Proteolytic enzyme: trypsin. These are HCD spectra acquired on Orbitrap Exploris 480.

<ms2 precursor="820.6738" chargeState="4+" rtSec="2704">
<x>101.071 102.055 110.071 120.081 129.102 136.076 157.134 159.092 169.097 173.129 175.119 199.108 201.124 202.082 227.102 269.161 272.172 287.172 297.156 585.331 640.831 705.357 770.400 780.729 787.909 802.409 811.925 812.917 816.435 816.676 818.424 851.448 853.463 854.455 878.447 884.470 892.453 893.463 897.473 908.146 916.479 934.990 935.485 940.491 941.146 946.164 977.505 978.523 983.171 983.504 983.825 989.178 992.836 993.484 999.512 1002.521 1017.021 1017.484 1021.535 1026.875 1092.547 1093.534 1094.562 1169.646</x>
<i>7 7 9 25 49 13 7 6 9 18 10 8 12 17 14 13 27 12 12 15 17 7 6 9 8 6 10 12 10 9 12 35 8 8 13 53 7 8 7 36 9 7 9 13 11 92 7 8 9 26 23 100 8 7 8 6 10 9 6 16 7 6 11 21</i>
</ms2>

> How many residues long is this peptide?
29 residues in total.

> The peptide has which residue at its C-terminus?
R, arginine.

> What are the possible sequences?
GGSLENAVVIRGEELMSKEPMRFINEFAR, probability 99%

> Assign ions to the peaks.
{"y1+": 175.119, "y10++": 640.831, "y11++": 705.357, "y13++": 812.917, "y14++": 878.447, "y15++": 934.990, "y16++": 999.512, "y18++": 1092.547, "y19+++": 780.729, "y20+++": 818.424, "y21+++": 851.448, "y22+++": 884.470, "y23+++": 908.146, "y24+++": 946.164, "y25+++": 989.178, "y26+++": 1026.875, "b3+": 202.082, "b10+": 940.491, "b4-H2O+": 297.156, "p-NH3++++": 816.435, "int SL-CO": 173.129, "int EP-CO": 199.108, "int SL": 201.124, "int EP": 227.102, "imm E": 102.055, "imm F": 120.081, "y15++ iso1": 935.485}

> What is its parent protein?
Multifunctional fusion protein (lpxC, B2UNL5), residues 208 to 236.

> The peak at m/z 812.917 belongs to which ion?
m/z 812.917: y13++, the last 13 residues (SKEPMRFINEFAR), charge 2+.

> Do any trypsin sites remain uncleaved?
Number missed: 3, directly after R11, K18 and R22.